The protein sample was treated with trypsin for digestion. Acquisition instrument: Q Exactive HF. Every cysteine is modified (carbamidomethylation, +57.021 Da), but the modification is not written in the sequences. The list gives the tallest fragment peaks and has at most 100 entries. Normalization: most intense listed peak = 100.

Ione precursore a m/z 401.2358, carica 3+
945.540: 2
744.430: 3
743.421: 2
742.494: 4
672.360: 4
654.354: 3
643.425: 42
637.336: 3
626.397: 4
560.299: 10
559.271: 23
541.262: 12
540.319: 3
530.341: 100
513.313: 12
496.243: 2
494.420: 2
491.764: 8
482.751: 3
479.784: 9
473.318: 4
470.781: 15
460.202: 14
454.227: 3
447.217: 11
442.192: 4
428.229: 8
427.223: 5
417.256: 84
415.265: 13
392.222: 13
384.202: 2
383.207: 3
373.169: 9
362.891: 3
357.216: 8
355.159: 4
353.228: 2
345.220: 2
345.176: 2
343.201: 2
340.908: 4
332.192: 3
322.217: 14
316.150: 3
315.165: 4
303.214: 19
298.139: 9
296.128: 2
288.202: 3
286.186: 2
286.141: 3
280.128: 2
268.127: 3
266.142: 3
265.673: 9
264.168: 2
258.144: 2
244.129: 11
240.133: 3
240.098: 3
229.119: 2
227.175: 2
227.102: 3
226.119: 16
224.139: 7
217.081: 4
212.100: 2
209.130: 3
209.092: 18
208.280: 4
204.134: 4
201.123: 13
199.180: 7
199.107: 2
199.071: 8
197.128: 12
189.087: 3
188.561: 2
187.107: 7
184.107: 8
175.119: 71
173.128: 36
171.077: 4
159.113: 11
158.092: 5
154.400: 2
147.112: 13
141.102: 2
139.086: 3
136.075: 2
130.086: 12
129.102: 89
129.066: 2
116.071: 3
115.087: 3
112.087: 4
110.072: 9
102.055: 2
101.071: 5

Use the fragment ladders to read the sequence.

The precursor at m/z 401.2358 with charge 3+ has a neutral mass of 1200.686 Da.

From the C-terminus, the y series, with water plus one proton (19.018) as its origin:
y1 175.119: +156.101 = R
y2 303.214: +128.095 = K
y3 417.256: +114.042 = N
y4 530.341: +113.085 = L/I
y5 643.425: +113.084 = L/I
y6 742.494: +99.069 = V
Going from the last y ion to the whole peptide (MH+): 459.20 = a stretch that the mass alone does not identify

The b series goes from the N-terminus, and its starting value is a proton (1.007):
b2 244.129: +243.122 = a gap consistent with D + K, or R + S
b3 373.169: +129.040 = E
b4 460.202: +87.033 = S
b5 559.271: +99.069 = V
b6 672.360: +113.089 = L/I

Partial sequence: [243.122 Da]ESVLLNKR. L stands for leucine or isoleucine, which have the same mass.

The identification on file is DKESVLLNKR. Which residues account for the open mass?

- DK: calculated 243.122, observed 243.122
Whole peptide: calculated 1200.683 Da, measured 1200.686.

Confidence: secure
Peaks accounted for: [(102.055, "immonium E"), (112.087, "immonium R-NH3"), (158.092, "y(1)-NH3"), (159.113, "int(SV-CO)"), (175.119, "y(1)"), (187.107, "int(SV)"), (189.087, "int(ES-CO)"), (199.071, "int(ES-H2O)"), (199.180, "int(LL-CO)"), (209.130, "y(3)^2+"), (217.081, "int(ES)"), (226.119, "b(2)-H2O"), (227.102, "b(2)-NH3"), (227.175, "int(LL)"), (240.133, "int(KE-H2O)"), (244.129, "b(2)"), (258.144, "int(KE)"), (265.673, "y(4)^2+"), (286.186, "y(2)-NH3"), (298.139, "int(ESV-H2O)"), (303.214, "y(2)"), (316.150, "int(ESV)"), (322.217, "y(5)^2+"), (345.176, "a(3)"), (355.159, "b(3)-H2O"), (362.891, "y(9)^3+"), (373.169, "b(3)"), (415.265, "y(7)^2+"), (417.256, "y(3)"), (442.192, "b(4)-H2O"), (460.202, "b(4)"), (470.781, "y(8)-H2O^2+"), (479.784, "y(8)^2+"), (513.313, "y(4)-NH3"), (530.341, "y(4)"), (541.262, "b(5)-H2O"), (559.271, "b(5)"), (626.397, "y(5)-NH3"), (643.425, "y(5)"), (672.360, "b(6)"), (742.494, "y(6)")]